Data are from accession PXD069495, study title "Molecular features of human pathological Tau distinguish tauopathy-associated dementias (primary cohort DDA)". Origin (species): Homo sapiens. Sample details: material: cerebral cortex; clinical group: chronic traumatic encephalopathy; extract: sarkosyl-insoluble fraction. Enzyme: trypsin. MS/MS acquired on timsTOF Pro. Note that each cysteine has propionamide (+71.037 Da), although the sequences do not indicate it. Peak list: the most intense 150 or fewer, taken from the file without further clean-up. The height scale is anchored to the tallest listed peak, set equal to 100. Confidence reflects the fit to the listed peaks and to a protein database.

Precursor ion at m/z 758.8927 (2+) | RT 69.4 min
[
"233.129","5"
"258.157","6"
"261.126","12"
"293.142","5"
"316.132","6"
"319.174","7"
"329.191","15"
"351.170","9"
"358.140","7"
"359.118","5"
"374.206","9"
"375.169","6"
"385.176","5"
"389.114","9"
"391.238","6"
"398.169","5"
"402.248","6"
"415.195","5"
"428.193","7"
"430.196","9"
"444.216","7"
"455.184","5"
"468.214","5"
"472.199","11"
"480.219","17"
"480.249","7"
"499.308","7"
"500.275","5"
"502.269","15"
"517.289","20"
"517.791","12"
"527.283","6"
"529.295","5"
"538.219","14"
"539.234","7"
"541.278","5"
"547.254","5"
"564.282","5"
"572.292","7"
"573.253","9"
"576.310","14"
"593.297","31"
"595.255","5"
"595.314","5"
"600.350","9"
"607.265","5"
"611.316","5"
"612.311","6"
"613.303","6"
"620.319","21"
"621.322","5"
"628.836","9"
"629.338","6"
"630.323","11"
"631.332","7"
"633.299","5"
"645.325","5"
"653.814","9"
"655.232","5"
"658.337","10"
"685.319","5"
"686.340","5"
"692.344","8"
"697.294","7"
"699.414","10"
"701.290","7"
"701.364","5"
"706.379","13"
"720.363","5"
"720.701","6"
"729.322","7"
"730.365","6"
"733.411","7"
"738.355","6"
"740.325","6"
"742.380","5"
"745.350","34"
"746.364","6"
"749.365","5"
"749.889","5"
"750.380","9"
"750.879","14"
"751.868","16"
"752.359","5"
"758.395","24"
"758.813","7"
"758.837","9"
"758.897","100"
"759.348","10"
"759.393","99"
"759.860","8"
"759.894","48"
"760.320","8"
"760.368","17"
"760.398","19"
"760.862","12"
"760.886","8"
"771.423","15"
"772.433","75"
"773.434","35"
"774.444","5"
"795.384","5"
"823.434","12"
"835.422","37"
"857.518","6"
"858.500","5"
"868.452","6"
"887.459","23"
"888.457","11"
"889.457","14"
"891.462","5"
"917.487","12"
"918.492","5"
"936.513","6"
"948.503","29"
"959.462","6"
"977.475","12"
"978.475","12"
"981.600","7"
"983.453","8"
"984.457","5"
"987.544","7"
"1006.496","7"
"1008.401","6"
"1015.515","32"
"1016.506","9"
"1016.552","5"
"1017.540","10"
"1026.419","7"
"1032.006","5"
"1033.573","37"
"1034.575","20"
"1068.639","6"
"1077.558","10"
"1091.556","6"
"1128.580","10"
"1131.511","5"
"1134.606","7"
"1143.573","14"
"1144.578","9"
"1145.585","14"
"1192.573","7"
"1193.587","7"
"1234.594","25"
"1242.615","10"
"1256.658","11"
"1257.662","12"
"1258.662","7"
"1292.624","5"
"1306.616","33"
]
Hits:
  PYLQQDPVSGLSGR, firm
Calculated monoisotopic mass: 1515.7682 Da
Error: +1.8 ppm
Share of listed intensity explained: 41%
Protein: Voltage-dependent R-type calcium channel subunit alpha-1E (CACNA1E, Q15878)
Location: 1919-1932
Order not shown by the fragments: P1-Y2, P7-V8, S9-L11, S12-R14
Peak assignments: 319.17 y3, 576.31 y6, 772.43 y8, 887.46 y9, 1015.52 y10, 1143.57 y11, 572.29 y11(2+), 1256.66 y12, 628.84 y12(2+), 261.13 b2, 374.21 b3, 502.27 b4, 630.32 b5, 745.35 b6, 329.19 y7-18(2+), 620.32 y12-17(2+), 701.36 y13-18(2+), 612.31 b5-18, 613.30 b5-17, 233.13 a2, 749.89 precursor-18(2+), 750.38 precursor-17(2+), 758.90 precursor(2+), 629.34 y12(2+) 13C, 631.33 b5 13C, 750.88 precursor-17(2+) 13C, 759.39 precursor(2+) 13C, 759.89 precursor(2+) 13C2, 760.40 precursor(2+) 13C3, 773.43 y8 13C, 774.44 y8 13C2, 888.46 y9 13C, 1144.58 y11 13C, 1257.66 y12 13C, 1258.66 y12 13C2